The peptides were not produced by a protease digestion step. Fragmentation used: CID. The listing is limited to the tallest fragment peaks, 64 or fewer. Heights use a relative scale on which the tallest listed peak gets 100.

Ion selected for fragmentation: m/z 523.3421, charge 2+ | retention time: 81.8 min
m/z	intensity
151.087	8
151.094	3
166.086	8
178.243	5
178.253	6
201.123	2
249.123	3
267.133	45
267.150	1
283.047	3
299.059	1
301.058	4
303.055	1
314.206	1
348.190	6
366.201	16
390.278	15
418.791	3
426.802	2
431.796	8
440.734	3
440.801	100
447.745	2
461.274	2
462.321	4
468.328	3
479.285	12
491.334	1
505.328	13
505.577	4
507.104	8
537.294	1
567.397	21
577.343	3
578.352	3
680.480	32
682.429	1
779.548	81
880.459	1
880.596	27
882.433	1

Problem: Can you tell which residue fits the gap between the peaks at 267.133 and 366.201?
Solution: gap=99.068; residue=valine (V); residue mass=99.068

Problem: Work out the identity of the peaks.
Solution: y(1) (166.086), y(2) (267.133), y(3) (366.201), y(4) (479.285), y(5) (578.352), b(4) (468.328), b(5) (567.397), b(6) (680.480), b(7) (779.548), b(7)^2 (390.278), b(8) (880.596), b(8)^2 (440.801), y(2)-18 (249.123), y(3)-18 (348.190), y(4)-18 (461.274), b(8)-18^2 (431.796), internal-VT (201.123), internal-IVT (314.206)

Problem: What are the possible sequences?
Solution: RVLVVIVTF
Reliability: confident

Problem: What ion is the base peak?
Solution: The peak at m/z 440.801 is assigned to b(8)^2, which represents the first 8 residues (RVLVVIVT), charge 2+.

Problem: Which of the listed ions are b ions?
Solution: b4, b5, b6, b7 and b8.

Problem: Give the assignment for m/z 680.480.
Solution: The m/z 680.480 peak is b(6), meaning the first 6 residues (RVLVVI), charge 1+.